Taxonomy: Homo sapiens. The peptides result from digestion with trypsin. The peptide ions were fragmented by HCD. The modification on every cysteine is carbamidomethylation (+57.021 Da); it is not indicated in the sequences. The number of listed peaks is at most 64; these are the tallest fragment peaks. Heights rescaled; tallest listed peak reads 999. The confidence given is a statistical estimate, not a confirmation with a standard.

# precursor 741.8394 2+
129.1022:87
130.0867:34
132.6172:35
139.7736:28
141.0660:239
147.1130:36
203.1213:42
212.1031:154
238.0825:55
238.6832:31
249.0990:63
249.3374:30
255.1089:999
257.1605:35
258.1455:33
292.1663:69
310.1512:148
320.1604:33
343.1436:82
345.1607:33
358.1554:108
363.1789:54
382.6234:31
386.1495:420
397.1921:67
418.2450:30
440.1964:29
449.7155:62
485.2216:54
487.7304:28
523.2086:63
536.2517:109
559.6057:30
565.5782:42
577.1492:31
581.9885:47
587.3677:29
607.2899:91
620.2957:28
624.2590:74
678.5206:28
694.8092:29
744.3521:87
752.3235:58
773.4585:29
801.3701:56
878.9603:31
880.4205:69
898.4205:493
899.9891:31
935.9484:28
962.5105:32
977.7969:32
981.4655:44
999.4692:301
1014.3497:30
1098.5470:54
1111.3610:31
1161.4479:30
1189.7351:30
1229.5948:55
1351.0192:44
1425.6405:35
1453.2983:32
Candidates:
* [Acetyl]-PNMVTPGHACTQK, probability 90%
Monoisotopic mass: 1481.6755 Da; From protein: Fructose-bisphosphate aldolase A (ALDOA, P04075); Taxon: Homo sapiens; Neutral mass: 1481.664 Da; Order taken from the database: P1-N2, C10-Q12
Ions assigned:
129.1022:87 (y1-H2O)
130.0867:34 (y1-NH3)
132.6172:35 (?)
139.7736:28 (?)
141.0660:239 (?)
147.1130:36 (y1)
203.1213:42 (?)
212.1031:154 (?)
238.0825:55 (?)
238.6832:31 (?)
249.0990:63 (?)
249.3374:30 (?)
255.1089:999 (?)
257.1605:35 (y2-H2O)
258.1455:33 (y2-NH3)
292.1663:69 (?)
310.1512:148 (?)
320.1604:33 (?)
343.1436:82 (?)
345.1607:33 (internal-NMV)
358.1554:108 (?)
363.1789:54 (internal-PGHA)
382.6234:31 (?)
386.1495:420 (?)
397.1921:67 (?)
418.2450:30 (?)
440.1964:29 (?)
449.7155:62 (y8²⁺)
485.2216:54 (?)
487.7304:28 (?)
523.2086:63 (internal-PGHAC)
536.2517:109 (y4)
559.6057:30 (?)
565.5782:42 (?)
577.1492:31 (?)
581.9885:47 (?)
587.3677:29 (?)
607.2899:91 (y5)
620.2957:28 (?)
624.2590:74 (internal-PGHACT)
678.5206:28 (?)
694.8092:29 (?)
744.3521:87 (y6)
752.3235:58 (?)
773.4585:29 (?)
801.3701:56 (y7)
878.9603:31 (?)
880.4205:69 (y8-H2O)
898.4205:493 (y8)
899.9891:31 (?)
935.9484:28 (?)
962.5105:32 (?)
977.7969:32 (?)
981.4655:44 (y9-H2O)
999.4692:301 (y9)
1014.3497:30 (?)
1098.5470:54 (y10)
1111.3610:31 (?)
1161.4479:30 (?)
1189.7351:30 (?)
1229.5948:55 (y11)
1351.0192:44 (?)
1425.6405:35 (?)
1453.2983:32 (?)